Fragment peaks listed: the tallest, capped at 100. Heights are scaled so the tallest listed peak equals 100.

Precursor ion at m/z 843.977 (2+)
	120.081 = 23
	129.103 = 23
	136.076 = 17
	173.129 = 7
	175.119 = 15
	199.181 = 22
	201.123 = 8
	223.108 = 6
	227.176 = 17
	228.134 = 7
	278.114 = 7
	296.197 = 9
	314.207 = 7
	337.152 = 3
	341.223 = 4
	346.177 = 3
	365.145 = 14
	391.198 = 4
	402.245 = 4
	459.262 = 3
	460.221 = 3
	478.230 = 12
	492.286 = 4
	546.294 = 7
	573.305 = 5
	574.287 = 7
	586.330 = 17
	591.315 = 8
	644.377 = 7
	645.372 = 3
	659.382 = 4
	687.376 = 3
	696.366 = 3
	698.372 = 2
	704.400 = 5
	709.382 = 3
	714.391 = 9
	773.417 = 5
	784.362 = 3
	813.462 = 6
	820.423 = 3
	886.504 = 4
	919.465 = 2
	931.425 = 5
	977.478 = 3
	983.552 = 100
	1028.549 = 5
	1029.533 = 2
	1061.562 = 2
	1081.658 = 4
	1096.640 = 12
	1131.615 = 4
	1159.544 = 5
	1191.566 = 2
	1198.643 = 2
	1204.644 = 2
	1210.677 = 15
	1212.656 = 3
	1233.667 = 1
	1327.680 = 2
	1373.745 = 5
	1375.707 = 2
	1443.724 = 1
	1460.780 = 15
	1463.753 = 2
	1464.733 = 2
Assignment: ILSYNLPLELENLR - 0.99
Chemical formula: C77H127N19O23
Calculated mass: 1685.9352 Da
Intensity explained: 66%
Backbone bonds with an ion: 10 of 13
Source protein: Choline kinase alpha (Chka, O54804)
Precursor neutral mass: 1685.939 Da
Annotated peaks:
136.076	imm(Y)
173.129	int(LS-CO)
175.119	y1
199.181	a2
201.123	int(LS)
227.176	b2
228.134	int(NL)
278.114	int(YN)
296.197	b3-H2O
314.207	b3
365.145	int(SYN)
391.198	int(YNL)
402.245	y3
459.262	b4-H2O
478.230	int(LSYN)
492.286	y8 2+
573.305	b5-H2O
574.287	b5-NH3
591.315	b5
644.377	y5
687.376	y11 2+
704.400	b6
773.417	y6
886.504	y7
983.552	y8
1096.640	y9
1210.677	y10
1373.745	y11
1460.780	y12

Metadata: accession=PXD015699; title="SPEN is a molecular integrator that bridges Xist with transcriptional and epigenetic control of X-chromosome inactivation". The sample derives from Mus musculus. Experimental condition: material: nuclear extract; extract: GFP-trap immunoprecipitate. The proteins were cleaved with trypsin. The spectra come from Q Exactive HF-X, and fragmentation was by HCD.